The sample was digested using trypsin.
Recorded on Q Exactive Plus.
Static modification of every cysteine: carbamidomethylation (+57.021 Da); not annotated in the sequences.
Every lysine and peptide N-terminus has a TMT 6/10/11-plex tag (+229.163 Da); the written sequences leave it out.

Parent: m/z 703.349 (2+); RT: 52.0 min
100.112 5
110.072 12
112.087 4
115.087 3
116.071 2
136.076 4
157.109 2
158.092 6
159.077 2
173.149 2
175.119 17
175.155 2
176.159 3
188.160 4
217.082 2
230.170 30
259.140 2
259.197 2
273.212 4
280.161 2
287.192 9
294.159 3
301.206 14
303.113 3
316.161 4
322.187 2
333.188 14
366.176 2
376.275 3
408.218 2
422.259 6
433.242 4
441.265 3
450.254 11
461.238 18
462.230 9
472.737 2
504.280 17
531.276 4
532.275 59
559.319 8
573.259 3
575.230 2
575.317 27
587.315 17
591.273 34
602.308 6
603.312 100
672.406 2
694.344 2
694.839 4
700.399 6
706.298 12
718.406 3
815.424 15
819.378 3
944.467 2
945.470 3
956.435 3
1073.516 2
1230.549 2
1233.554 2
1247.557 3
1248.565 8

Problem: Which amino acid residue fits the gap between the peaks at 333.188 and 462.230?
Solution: A residue mass of 129.043, that of glutamate (E), matches the observed gap of 129.042.

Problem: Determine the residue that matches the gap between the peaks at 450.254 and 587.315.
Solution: The residue matching the gap of 137.061 is histidine (H), residue mass 137.059.

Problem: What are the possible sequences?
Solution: GYHLN[+0.9840]EEGTR, 0.99

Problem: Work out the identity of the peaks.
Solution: 591.273 (y5); 230.170 (whole tag); 587.315 (b3); 175.119 (y1); 815.424 (b5); 333.188 (y3); 706.298 (y6); 110.072 (H immonium); 450.254 (b2); 287.192 (b1); 462.230 (y4); 559.319 (a3); 700.399 (b4); 422.259 (a2); 158.092 (y1-NH3); 112.087 (R-NH3 immonium); 316.161 (y3-NH3); 136.076 (Y immonium); 694.839 (parent-NH3²⁺); 819.378 (y7); 573.259 (y5-H2O); 945.470 (b6 isotope); 956.435 (y8); 944.467 (b6); 259.197 (a1); 694.344 (parent-H2O²⁺); 259.140 (y2-NH3); 472.737 (b6²⁺); 408.218 (b5²⁺); 672.406 (a4); 366.176 (int HLN[+0.9840]); 1073.516 (b7); 157.109 (y1-H2O)